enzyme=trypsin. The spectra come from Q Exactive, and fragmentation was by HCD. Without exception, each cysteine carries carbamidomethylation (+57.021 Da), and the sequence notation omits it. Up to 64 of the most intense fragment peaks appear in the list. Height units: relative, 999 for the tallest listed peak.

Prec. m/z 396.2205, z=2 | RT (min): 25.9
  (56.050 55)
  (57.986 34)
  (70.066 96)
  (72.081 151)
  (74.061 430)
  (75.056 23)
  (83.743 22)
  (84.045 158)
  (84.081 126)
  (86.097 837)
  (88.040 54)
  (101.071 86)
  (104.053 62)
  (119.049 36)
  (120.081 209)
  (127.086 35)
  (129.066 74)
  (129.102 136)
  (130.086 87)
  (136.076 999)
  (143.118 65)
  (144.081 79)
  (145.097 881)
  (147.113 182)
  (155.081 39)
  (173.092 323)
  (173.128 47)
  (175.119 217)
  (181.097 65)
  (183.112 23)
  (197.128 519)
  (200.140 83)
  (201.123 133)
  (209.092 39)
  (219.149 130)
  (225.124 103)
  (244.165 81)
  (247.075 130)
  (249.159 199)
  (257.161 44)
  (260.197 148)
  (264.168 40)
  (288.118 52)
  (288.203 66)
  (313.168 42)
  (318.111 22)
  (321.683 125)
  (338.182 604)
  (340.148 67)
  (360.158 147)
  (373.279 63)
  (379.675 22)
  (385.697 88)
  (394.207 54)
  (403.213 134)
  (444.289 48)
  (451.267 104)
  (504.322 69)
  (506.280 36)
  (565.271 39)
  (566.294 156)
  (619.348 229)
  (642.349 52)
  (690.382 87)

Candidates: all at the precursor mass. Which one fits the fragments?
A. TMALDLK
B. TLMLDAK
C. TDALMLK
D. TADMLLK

Option D, TADMLLK.

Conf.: 0.99
Matched peaks: 145.097: a(2)+, 86.097: Imm-L/I, 74.061: a(1)+, 173.092: b(2)+, 619.348: y(5)+, 147.113: y(1)+, 260.197: y(2)+, 360.158: internal DML, 129.102: y(1)-H2O+, 84.081: Imm-K-NH3, 690.382: y(6)+, 130.086: y(1)-NH3+, 504.322: y(4)+, 373.279: y(3)+, 104.053: Imm-M, 88.040: Imm-D, 288.118: b(3)+, 155.081: b(2)-H2O+, 318.111: internal ADM